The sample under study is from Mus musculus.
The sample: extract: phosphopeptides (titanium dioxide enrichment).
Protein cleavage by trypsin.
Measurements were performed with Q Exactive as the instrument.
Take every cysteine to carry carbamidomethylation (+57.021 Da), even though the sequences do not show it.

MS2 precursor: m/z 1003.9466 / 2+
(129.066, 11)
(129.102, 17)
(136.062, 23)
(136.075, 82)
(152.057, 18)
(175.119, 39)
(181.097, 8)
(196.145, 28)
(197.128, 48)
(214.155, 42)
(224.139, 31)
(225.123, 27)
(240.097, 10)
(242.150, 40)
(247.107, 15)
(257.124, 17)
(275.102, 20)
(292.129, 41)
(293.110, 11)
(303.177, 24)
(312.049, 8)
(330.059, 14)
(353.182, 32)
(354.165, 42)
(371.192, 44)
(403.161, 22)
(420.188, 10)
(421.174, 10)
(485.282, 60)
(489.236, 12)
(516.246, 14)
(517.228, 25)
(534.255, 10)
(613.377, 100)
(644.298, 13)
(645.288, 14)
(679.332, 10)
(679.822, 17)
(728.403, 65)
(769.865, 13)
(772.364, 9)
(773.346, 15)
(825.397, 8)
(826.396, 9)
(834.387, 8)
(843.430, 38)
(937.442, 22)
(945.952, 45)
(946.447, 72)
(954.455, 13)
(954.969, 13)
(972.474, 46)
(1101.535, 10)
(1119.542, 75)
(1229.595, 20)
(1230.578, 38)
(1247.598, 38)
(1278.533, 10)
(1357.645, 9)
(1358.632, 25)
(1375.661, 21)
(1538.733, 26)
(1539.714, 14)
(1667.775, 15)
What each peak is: y1 +R 175.119; y2 +Q 303.177; b2 +QL 242.150; b3 +E 371.192; b4 +Y 534.255; b7 +QQF 937.442; y4-H3PO4 485.282; y5-H3PO4 613.377; y6-H3PO4 728.403; y7-H3PO4 843.430; y8-H3PO4 972.474; y9-H3PO4 1119.542; y10-H3PO4 1247.598; y11-H3PO4 1375.661; y12-H3PO4 1538.733; y12-H3PO4 2+ 769.865; y13-H3PO4 1667.775; y13-H3PO4 2+ 834.387; b2-H2O 224.139; b2-NH3 225.123; b3-H2O 353.182; b3-NH3 354.165; b4-H2O 516.246; b4-NH3 517.228; b5-H2O 644.298; b5-NH3 645.288; b6-H2O 772.364; b6-NH3 773.346; b10-H2O 1278.533; a2 214.155; internal QQ 257.124; internal EY-H2O 275.102; internal YQ 292.129; internal EY 293.110; internal EYQ-H2O 403.161; internal YQQ 420.188; internal EYQ 421.174; imm(Y) 136.075
Likeliest peptide: QLEYQQFEDDKLS[+79.9663]QR, 99%
Molecular formula: C83H128N23O33P
Mass error: +0.2 ppm
Intensity explained: 69%
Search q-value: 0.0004
Order not fixed by the main ion series: Q1-L2, Q5-F7, E8-S13